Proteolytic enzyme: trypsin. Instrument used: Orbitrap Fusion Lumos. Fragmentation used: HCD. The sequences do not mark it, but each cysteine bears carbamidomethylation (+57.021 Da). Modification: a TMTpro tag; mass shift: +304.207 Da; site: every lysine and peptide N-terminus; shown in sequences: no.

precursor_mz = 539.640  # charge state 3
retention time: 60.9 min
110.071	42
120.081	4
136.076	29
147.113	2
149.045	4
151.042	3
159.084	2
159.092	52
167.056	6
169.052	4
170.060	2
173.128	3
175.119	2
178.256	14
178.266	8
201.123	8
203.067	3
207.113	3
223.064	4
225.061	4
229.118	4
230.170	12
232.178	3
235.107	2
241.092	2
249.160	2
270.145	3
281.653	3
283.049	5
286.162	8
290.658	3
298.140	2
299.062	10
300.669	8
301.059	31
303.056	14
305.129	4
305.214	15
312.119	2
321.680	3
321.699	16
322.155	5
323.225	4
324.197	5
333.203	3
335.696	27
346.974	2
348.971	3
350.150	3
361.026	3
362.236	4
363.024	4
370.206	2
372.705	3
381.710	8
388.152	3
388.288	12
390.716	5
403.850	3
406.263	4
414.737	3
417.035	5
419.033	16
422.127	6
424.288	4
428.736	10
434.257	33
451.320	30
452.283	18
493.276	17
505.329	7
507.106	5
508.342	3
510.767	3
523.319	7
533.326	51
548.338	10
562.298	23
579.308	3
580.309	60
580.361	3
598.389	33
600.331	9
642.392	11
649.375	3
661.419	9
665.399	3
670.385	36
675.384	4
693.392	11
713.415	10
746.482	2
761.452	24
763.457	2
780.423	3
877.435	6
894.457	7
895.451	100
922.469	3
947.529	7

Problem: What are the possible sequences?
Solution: EVHWYFK (confidence 99%)

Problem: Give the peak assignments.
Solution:
451.320 y1
598.389 y2
761.452 y3
947.529 y4
434.257 b1
533.326 b2
670.385 b3
335.696 b3^2+
428.736 b4^2+
406.263 a1
505.329 a2
642.392 a3
110.071 imm H
120.081 imm F
136.076 imm Y
159.092 imm W
305.214 whole tag

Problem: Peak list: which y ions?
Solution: y1, y2, y3 and y4.

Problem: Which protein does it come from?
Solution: Titin (Ttn, A2ASS6), residues 4279 to 4285.

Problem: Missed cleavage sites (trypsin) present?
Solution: None present.